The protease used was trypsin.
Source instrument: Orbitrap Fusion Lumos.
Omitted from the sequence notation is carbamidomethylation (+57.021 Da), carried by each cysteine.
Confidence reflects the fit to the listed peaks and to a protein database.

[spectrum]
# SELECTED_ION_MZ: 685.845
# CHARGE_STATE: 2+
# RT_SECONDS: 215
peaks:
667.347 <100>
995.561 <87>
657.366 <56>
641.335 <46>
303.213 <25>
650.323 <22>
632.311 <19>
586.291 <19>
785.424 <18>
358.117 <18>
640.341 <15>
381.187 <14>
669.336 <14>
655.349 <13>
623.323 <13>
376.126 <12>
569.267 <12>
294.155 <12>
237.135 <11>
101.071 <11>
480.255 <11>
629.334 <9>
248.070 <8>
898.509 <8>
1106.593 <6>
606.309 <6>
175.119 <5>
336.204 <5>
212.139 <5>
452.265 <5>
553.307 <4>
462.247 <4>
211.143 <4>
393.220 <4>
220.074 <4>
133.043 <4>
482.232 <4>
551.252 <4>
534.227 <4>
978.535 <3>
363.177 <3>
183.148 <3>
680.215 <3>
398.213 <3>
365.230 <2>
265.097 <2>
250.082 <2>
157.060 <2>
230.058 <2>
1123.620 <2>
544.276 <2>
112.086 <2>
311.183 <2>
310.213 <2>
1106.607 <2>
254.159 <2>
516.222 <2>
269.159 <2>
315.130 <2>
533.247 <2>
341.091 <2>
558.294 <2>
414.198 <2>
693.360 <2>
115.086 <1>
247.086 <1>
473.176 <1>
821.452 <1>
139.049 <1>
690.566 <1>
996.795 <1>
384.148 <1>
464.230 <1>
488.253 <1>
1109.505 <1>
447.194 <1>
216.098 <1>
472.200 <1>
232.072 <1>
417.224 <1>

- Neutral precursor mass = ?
  By the relation M = (m/z − 1.00728) × 2, M is 1369.675 Da.

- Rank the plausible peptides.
  CSQPLVGPNDKR 99%

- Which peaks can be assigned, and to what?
  m/z 101.071: immonium Q
m/z 112.086: immonium R-NH3
m/z 133.043: a1
m/z 175.119: y1
m/z 220.074: a2
m/z 230.058: b2-H2O
m/z 248.070: b2
m/z 303.213: y2
m/z 310.213: internal PLV
m/z 358.117: b3-H2O
m/z 376.126: b3
m/z 384.148: internal GPND
m/z 393.220: y7 2+
m/z 473.176: b4
m/z 553.307: y10-H2O 2+
m/z 629.334: y5
m/z 669.336: y6-NH3
m/z 785.424: y7
m/z 898.509: y8
m/z 978.535: y9-NH3
m/z 995.561: y9
m/z 1106.593: y10-NH3
m/z 1123.620: y10

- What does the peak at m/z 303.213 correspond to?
  The identity of the m/z 303.213 peak is y2: the last 2 residues (KR), charge 1+.